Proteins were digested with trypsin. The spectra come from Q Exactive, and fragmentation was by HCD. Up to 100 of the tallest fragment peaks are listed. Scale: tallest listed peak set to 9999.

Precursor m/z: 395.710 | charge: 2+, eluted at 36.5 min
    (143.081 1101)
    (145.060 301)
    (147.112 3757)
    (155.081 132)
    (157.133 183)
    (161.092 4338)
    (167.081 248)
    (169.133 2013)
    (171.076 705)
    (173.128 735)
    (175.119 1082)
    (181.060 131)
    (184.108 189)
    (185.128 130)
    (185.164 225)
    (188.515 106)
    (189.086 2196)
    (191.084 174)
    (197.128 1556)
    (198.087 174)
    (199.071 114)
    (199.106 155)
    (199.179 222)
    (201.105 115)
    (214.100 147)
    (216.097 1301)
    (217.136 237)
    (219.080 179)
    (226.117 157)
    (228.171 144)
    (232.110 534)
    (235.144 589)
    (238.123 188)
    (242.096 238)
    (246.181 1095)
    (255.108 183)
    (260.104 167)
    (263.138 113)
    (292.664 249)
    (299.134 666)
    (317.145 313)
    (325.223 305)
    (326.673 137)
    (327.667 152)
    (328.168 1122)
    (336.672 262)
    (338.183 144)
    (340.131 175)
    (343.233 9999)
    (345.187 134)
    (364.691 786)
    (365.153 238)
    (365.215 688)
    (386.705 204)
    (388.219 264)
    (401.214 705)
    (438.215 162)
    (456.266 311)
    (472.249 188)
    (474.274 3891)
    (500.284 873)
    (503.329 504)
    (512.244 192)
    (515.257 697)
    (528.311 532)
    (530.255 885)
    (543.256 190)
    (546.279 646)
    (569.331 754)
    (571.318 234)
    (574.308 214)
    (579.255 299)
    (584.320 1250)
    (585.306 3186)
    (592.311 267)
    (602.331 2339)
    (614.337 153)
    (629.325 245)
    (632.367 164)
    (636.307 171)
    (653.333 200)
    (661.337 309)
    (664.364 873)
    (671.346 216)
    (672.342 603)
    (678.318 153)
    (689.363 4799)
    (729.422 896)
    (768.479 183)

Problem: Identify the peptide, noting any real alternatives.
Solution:
  TSQMPVK | 0.99

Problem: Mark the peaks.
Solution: 147.112: y1 +K, 246.181: y2 +V, 343.233: y3 +P, 474.274: y4 +M, 602.331: y5 +Q, 689.363: y6 +S, 345.187: y6²⁺, 189.086: b2 +TS, 317.145: b3 +Q, 228.171: y2-H2O, 325.223: y3-H2O, 456.266: y4-H2O, 585.306: y5-NH3, 671.346: y6-H2O, 672.342: y6-NH3, 336.672: y6-NH3²⁺, 171.076: b2-H2O, 299.134: b3-H2O, 161.092: a2, 386.705: prec-H2O²⁺, 169.133: PV-CO internal, 197.128: PV internal, 198.087: SQ-H2O internal, 216.097: SQ internal, 232.110: QM-CO internal, 260.104: QM internal, 328.168: MPV internal